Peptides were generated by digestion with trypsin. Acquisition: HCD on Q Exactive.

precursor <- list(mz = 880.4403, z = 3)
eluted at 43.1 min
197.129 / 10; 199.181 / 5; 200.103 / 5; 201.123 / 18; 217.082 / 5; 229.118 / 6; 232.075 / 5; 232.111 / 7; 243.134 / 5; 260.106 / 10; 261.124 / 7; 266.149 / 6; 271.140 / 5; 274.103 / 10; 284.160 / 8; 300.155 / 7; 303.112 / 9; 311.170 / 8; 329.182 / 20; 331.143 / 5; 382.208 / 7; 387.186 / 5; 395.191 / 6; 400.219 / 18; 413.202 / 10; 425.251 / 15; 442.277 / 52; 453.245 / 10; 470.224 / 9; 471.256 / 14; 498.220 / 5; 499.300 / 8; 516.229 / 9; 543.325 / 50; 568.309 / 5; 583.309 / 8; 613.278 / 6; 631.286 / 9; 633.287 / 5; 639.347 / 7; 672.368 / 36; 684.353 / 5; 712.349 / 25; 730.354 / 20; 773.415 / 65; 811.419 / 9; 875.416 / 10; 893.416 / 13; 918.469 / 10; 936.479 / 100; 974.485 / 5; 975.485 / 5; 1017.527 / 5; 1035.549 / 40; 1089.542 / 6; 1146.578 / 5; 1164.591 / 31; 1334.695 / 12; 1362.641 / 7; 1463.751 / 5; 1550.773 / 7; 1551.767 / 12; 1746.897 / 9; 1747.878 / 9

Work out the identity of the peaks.
y(8) = 936.479, y(7) = 773.415, y(4) = 442.277, y(5) = 543.325, y(9) = 1035.549, y(6) = 672.368, y(10) = 1164.591, b(7)-H2O = 712.349, b(3) = 329.182, b(7) = 730.354, b(2) = 201.123, b(4) = 400.219, y(4)-NH3 = 425.251, b(5) = 471.256, b(8) = 893.416, y(12) = 1334.695, y(14) isotope = 1551.767, b(8)-H2O = 875.416, y(8)-H2O = 918.469, int(PV) = 197.129, int(C[Carbamidomethyl]V) = 260.106, int(PVSE) = 413.202, int(SEG) = 274.103, b(5)-H2O = 453.245, b(6) = 631.286, int(PVSEG) = 470.224, int(AAC[Carbamidomethyl]) = 303.112, y(16) = 1746.897, b(3)-H2O = 311.170, int(PVS) = 284.160, int(PVSEGL) = 583.309, int(C[Carbamidomethyl]V-CO) = 232.111, y(14) = 1550.773, int(EGL) = 300.155, int(YP) = 261.124, b(4)-H2O = 382.208, b(13) = 1362.641, int(EV) = 229.118, b(10) = 1089.542, b(6)-H2O = 613.278, int(PVS-H2O) = 266.149, int(AC[Carbamidomethyl]V) = 331.143, int(AC[Carbamidomethyl]) = 232.075, int(LE) = 243.134, int(QA) = 200.103, int(SEGL) = 387.186, int(QAA) = 271.140, y(10)-H2O = 1146.578, int(SE) = 217.082, y(9)-H2O = 1017.527

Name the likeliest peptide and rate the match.
SLQAAC[Carbamidomethyl]VYPVSEGLEVYTQ[Deamidated]TPAVR
Reliability: 99%
Alternative assignments: nothing close

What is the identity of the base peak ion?
What appears at m/z 936.479 is y(8), namely the last 8 residues (YTQTPAVR), charge 1+.